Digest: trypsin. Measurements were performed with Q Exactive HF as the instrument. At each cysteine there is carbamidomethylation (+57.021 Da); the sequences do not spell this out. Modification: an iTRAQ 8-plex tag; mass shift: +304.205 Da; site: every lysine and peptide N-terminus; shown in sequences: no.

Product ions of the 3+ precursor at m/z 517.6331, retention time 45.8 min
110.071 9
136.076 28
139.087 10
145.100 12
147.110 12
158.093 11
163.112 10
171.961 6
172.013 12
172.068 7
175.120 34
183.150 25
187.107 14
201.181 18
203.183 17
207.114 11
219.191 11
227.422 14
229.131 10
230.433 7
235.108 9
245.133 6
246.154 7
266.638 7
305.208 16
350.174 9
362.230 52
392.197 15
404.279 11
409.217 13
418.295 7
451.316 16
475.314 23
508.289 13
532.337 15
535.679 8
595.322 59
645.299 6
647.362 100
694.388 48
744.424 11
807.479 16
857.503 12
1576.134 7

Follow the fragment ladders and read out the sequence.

Precursor at m/z 517.6331 and 3+, hence neutral mass 1549.877 Da.

y ladder, read from the C-terminal end, beginning with water plus a proton (19.018):
y1 175.120: +156.102 = R
y2 246.154: +71.034 = A
y3 409.217: +163.063 = Y
y4 508.289: +99.072 = V
y5 595.322: +87.033 = S
y6 694.388: +99.066 = V
y7 807.479: +113.091 = L/I
MH+ exceeds the last y ion by 743.41, corresponding to an unresolved gap

Reading from the N-terminal end, the b series starts at a proton (1.007):
b1 362.230: +361.223 = G with the terminal +304.21
b2 475.314: +113.084 = L/I
b3 532.337: +57.023 = G
b4 647.362: +115.025 = D
b5 744.424: +97.062 = P
b6 857.503: +113.079 = L/I

The sequence assigned to this spectrum is GIGDPLVSVYAR, and its computed mass is 1549.877 Da. The ladders do not distinguish L from I.

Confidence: 0.99
Matched peaks: y1 175.12; y2 246.15; y3 409.22; y4 508.29; y5 595.32; y6 694.39; y7 807.48; b1 362.23; b2 475.31; b3 532.34; b4 647.36; b5 744.42; b6 857.50; y1-NH3 158.09; y2-NH3 229.13; y3-NH3 392.20; int(VS) 187.11; int(YA-CO) 207.11; int(YA) 235.11; Imm-Y 136.08